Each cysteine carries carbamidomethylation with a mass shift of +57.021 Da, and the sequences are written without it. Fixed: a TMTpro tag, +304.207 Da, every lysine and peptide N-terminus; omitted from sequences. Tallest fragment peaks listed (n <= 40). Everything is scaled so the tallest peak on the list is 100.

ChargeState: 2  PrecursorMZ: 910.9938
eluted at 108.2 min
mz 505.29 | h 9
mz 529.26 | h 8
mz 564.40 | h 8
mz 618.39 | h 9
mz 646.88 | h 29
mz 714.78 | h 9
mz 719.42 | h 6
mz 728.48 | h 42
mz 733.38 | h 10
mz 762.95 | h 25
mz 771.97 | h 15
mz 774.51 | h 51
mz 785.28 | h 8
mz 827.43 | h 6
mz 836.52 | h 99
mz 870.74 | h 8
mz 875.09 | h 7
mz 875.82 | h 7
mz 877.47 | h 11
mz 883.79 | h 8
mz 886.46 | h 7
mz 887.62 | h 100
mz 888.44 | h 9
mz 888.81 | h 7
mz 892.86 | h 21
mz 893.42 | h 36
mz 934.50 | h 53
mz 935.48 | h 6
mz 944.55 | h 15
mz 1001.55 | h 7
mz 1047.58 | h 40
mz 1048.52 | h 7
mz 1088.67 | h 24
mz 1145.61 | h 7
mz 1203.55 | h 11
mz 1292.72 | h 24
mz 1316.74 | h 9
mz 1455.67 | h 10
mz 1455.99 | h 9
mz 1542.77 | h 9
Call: AEIGVIGGSGFYSFL
How sure: high
Modifications: only the fixed ones; Precursor error: +2.7 ppm; Explained intensity: 55%; Precursor neutral mass: 1819.973 Da; Specificity: one end was not made by the enzyme
Peaks accounted for: 505.29 (b2), 529.26 (y4), 618.39 (b3), 733.38 (y6), 774.51 (b5), 877.47 (y8), 887.62 (b6), 888.44 (b6 isotope), 934.50 (y9), 935.48 (y9 isotope), 944.55 (b7), 1001.55 (b8), 1047.58 (y10), 1048.52 (y10 isotope), 1088.67 (b9), 1145.61 (b10), 1203.55 (y12), 1292.72 (b11), 1316.74 (y13), 1455.67 (b12), 1542.77 (b13)

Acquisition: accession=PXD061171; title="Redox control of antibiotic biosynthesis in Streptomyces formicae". Species of origin: Streptomyces formicae. The sample: material: whole-cell biomass; medium: SFM agar; time: 5 days growth. Protein digestion was performed with trypsin. Data were collected with CID fragmentation on Orbitrap Eclipse. Fragment m/z values are accurate only to about 0.5.